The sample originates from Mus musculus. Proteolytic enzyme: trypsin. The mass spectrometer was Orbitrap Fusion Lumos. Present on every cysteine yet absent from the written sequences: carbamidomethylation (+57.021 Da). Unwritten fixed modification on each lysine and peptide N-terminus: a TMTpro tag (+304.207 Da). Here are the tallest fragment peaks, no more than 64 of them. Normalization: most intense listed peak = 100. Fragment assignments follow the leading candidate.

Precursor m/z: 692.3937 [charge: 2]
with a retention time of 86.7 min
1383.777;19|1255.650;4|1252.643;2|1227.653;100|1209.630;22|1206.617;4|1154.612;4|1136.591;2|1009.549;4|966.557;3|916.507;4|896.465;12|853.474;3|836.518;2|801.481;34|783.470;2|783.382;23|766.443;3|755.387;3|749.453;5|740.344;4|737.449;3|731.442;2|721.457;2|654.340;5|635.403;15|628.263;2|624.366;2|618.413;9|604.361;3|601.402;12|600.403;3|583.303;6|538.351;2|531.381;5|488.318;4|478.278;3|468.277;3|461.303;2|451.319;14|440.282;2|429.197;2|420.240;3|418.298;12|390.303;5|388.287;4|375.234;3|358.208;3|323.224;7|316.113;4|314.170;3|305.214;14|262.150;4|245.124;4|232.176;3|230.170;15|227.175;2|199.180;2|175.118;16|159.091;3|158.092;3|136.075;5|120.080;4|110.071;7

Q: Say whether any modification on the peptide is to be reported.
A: None.

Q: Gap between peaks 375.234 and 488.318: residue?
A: Taking the difference yields 113.084, in agreement with leucine or isoleucine (L/I), residue mass 113.084.

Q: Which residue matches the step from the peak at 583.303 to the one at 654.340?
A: A residue mass of 71.037, that of alanine (A), matches the observed gap of 71.037.

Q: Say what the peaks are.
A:
175.118	y1 +R
262.150	y2 +S
375.234	y3 +L
488.318	y4 +L
601.402	y5 +I
801.481	y7 +AE
916.507	y8 +D
468.277	b1 +Y
583.303	b2 +D
654.340	b3 +A
783.382	b4 +E
896.465	b5 +I
1009.549	b6 +L
158.092	y1-NH3
245.124	y2-NH3
358.208	y3-NH3
783.470	y7-H2O
440.282	a1
755.387	a4
1383.777	prec
314.170	AEI internal
316.113	DAE internal
429.197	DAEI internal
136.075	Y immonium
305.214	whole tag

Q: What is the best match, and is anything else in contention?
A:
#1 YDAEILLSR (99%)

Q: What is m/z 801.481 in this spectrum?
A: m/z 801.481 represents y7, namely the last 7 residues (AEILLSR), charge 1+.

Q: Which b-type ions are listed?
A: b1, b2, b3, b4, b5 and b6.

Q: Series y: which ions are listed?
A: y1, y2, y3, y4, y5, y7 and y8.